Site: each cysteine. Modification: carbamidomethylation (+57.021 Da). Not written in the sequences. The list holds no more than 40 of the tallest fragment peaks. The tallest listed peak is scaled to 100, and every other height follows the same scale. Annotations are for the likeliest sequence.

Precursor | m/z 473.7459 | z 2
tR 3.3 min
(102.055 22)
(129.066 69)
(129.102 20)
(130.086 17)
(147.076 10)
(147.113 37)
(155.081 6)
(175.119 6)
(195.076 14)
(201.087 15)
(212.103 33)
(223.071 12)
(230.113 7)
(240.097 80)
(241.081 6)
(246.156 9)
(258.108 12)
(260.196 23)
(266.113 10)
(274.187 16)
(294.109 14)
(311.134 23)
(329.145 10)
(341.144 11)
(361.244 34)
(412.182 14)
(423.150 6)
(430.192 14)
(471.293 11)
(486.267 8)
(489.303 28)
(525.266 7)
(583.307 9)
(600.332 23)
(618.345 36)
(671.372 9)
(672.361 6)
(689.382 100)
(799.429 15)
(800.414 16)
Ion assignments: 147.113 (y1), 260.196 (y2), 361.244 (y3), 489.303 (y4), 618.345 (y5), 689.382 (y6), 258.108 (b2), 329.145 (b3), 129.102 (y1-H2O), 130.086 (y1-NH3), 471.293 (y4-H2O), 600.332 (y5-H2O), 671.372 (y6-H2O), 672.361 (y6-NH3), 799.429 (y7-H2O), 800.414 (y7-NH3), 240.097 (b2-H2O), 241.081 (b2-NH3), 311.134 (b3-H2O), 102.055 (a1), 230.113 (a2), 201.087 (AE internal), 430.192 (AEQT internal)
Leading candidate: EQAEQTLK (near certain)
Molecular formula: C39H67N11O16
Backbone bonds with an ion: 6 of 7
Neutral mass: 945.477 Da

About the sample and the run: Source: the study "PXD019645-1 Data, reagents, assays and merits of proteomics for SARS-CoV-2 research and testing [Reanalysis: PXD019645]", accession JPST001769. Digestion was done with trypsin. Mass spectrometer used: Orbitrap Fusion Lumos.